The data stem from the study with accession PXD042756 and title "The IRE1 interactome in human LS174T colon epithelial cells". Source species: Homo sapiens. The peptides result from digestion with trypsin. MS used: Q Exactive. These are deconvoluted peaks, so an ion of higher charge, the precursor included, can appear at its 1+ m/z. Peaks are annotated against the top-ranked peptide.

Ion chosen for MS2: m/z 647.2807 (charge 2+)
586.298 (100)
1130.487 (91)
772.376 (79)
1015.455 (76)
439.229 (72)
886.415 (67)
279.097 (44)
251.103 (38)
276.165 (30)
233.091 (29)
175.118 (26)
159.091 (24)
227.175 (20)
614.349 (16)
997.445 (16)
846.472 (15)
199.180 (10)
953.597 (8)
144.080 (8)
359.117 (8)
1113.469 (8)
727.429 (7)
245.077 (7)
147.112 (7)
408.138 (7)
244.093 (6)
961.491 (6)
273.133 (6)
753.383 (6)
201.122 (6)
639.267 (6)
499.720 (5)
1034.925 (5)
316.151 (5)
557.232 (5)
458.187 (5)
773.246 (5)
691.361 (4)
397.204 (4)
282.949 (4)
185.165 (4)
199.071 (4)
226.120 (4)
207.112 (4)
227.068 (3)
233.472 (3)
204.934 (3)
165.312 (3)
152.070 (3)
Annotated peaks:
586.30 → y4
1130.49 → y8
772.38 → y5
1015.46 → y7
439.23 → y3
886.42 → y6
279.10 → b2
251.10 → a2
276.17 → y2
175.12 → y1
159.09 → imm W
997.45 → y7-18
359.12 → internal DEN
1113.47 → y8-17
245.08 → internal DE
408.14 → b3
244.09 → internal EN
499.72 → y7-17^2
557.23 → y8-17^2
227.07 → internal DE-18
Proposed peptide: YDENWFYTR, high, 99%
Mods: none; Bonds covered: 8 of 8; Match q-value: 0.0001; Source protein: Small ribosomal subunit protein eS19 (RPS19, P39019); Residues: 48-56; Protein's organism: Homo sapiens; Stretches of unproven order: none